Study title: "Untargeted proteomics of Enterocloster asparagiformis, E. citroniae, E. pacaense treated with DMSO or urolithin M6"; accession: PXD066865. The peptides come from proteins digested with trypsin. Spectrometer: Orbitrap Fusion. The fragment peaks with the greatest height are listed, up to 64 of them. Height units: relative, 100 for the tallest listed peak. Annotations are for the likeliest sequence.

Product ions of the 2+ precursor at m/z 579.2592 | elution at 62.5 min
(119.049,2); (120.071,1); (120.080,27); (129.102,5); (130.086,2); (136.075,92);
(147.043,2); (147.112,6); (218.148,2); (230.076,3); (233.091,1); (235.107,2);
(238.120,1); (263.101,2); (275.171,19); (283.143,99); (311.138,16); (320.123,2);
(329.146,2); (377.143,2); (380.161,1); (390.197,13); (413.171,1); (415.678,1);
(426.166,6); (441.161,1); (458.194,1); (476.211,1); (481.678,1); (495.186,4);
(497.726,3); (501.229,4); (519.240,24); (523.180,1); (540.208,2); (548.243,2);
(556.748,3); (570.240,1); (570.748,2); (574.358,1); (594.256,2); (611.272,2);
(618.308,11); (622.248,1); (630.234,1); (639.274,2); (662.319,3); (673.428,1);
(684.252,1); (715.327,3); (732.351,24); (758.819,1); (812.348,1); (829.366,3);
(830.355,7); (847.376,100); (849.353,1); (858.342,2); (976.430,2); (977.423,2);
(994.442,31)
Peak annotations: 147.112 (y1 +K) | 218.148 (y2 +A) | 275.171 (y3 +G) | 390.197 (y4 +D) | 519.240 (y5 +E) | 618.308 (y6 +V) | 732.351 (y7 +N) | 847.376 (y8 +N(deam)) | 994.442 (y9 +F) | 497.726 (y9^2) | 311.138 (b2 +YF) | 426.166 (b3 +N(deam)) | 540.208 (b4 +N) | 639.274 (b5 +V) | 129.102 (y1-18) | 130.086 (y1-17) | 501.229 (y5-18) | 715.327 (y7-17) | 829.366 (y8-18) | 830.355 (y8-17) | 415.678 (y8-17^2) | 976.430 (y9-18) | 977.423 (y9-17) | 523.180 (b4-17) | 622.248 (b5-17) | 283.143 (a2) | 570.748 (parent-17^2) | 230.076 (int. N(deam)N) | 235.107 (int. FN(deam)-28) | 263.101 (int. FN(deam)) | 329.146 (int. N(deam)NV) | 377.143 (int. FN(deam)N) | 476.211 (int. FN(deam)NV) | 120.080 (Imm-F) | 136.075 (Imm-Y)
Candidate: YFN(deam)NVEDGAK, 0.99
Mods: deamidation on N3; Elemental formula: C51H72N12O19; Matched intensity: 92%; Species: Enterocloster citroniae